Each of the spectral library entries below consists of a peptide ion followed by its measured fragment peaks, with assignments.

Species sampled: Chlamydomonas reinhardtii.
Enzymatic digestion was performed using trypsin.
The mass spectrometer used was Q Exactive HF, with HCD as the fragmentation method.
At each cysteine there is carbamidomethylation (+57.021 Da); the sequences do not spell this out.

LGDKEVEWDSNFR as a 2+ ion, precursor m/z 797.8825
110.0713/173;
120.0808/193 "imm F";
129.1025/999;
130.0657/77;
136.0755/76;
144.7084/62;
148.8235/60;
155.0813/94;
158.0920/125 "y1-NH3";
159.0912/94 "imm W";
171.1127/130 "b2";
175.1188/534 "y1";
183.1129/61;
184.2203/64;
209.0914/80;
214.1548/85;
226.1177/342;
244.1299/142 "internal-DK";
283.1389/107;
305.1619/110 "y2-NH3";
322.1855/84 "y2";
412.1823/127;
419.2016/70 "y3-NH3";
426.1935/84;
512.5490/64;
523.2623/436 "y4";
525.2681/88 "b5-H2O";
543.2771/147 "b5";
586.3685/169;
638.2883/80 "y5";
781.4258/85;
824.3672/209 "y6";
953.4104/268 "y7";
1052.4752/265 "y8";
1181.5155/182 "y9";
1187.1794/83
Confidence: confident

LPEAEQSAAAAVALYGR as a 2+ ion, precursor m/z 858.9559
120.0808/140;
129.1028/389;
130.0864/154;
136.0756/223 "imm Y";
147.1128/152;
155.0818/74;
156.0766/219;
158.0924/187 "y1-NH3";
171.1132/76 "internal-AV";
173.0922/85 "internal-EA-CO";
173.1289/86;
175.1190/642 "y1";
182.0559/335;
183.1494/348 "a2";
185.1285/87 "internal-AL";
199.1079/565 "internal-PE-CO";
201.0869/219 "internal-EA";
211.1444/455 "b2";
212.1027/76;
214.1192/77 "internal-AAA";
216.0986/79 "internal-QS";
227.1024/999 "internal-PE";
232.1413/162 "y2";
234.1459/121;
240.0977/82 "internal-EQ-H2O";
240.1352/78;
242.1512/132 "internal-AAV";
258.1087/82 "internal-EQ";
288.2041/117;
298.1396/765 "internal-PEA";
313.1896/127 "internal-AAAV";
322.1782/117 "b3-H2O";
340.1871/238 "b3";
341.1462/89;
354.1778/90;
378.1796/119 "y3-NH3";
383.2290/86 "a4";
384.2263/84;
395.2056/113 "y3";
411.2261/163 "b4";
427.1822/314 "internal-PEAE";
444.2123/92;
508.2908/77 "y4";
512.2748/84 "a5";
540.2664/106 "b5";
555.2428/111 "internal-PEAEQ";
579.3275/200 "y5";
678.3976/153 "y6";
749.4324/224 "y7";
796.3999/166;
820.4693/266 "y8";
821.4839/118;
842.4594/89;
891.5059/458 "y9";
962.5392/437 "y10";
1049.5715/675 "y11";
1050.5898/283;
1160.6040/225 "y12-NH3";
1177.6360/373 "y12";
1215.5814/79;
1306.6821/245 "y13";
1377.7151/274 "y14";
1506.7700/166 "y15";
1507.7825/182 "y15 M+1"
Confidence: confident

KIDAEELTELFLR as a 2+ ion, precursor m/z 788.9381
110.0712/37;
112.0872/32 "imm R-NH3";
116.0709/35;
120.0807/89 "imm F";
129.1022/999;
129.1113/21;
135.6290/22;
136.0757/74;
148.5216/21;
152.1427/26;
155.1170/24;
158.0920/61 "y1-NH3";
159.0906/26;
169.0959/27;
169.1703/21;
175.1187/353 "y1";
185.0917/24;
187.0713/52 "internal-DA";
187.1437/34 "internal-LT-CO";
195.1132/29;
197.1276/25 "internal-LT-H2O";
197.1645/263;
199.1067/39;
201.0867/50 "internal-AE";
213.0867/25 "internal-TE-H2O";
214.1913/80 "a2";
215.1383/27 "internal-LT";
224.1753/102 "b2-H2O";
225.1597/34 "b2-NH3";
229.1172/26 "internal-ID";
231.0973/46 "internal-TE";
233.1284/32;
233.1644/48 "internal-LF-CO";
242.1871/47 "b2";
243.1332/49 "internal-EL";
259.0927/71 "internal-EE";
261.1597/69 "internal-LF";
271.1755/45 "y2-NH3";
288.2040/42 "y2";
316.1125/58 "internal-DAE";
326.1726/37 "internal-ELT-H2O";
330.1284/37 "internal-AEE";
340.1874/33 "b3-NH3";
344.1802/53 "internal-ELT";
357.2135/65 "b3";
416.2626/24;
418.2431/38 "y3-NH3";
425.2562/22;
435.2699/57 "y3";
445.1548/55 "internal-DAEE";
530.2470/26;
548.3561/137 "y4";
677.3934/40 "y5";
778.4441/85 "y6";
891.5233/118 "y7";
1020.5706/143 "y8";
1131.6008/29 "y9-H2O";
1149.6152/140 "y9";
1220.6552/267 "y10";
1317.6464/27;
1318.6534/43 "y11-NH3";
1335.6802/345 "y11";
1448.7699/146 "y12";
1458.7511/25
Confidence: confident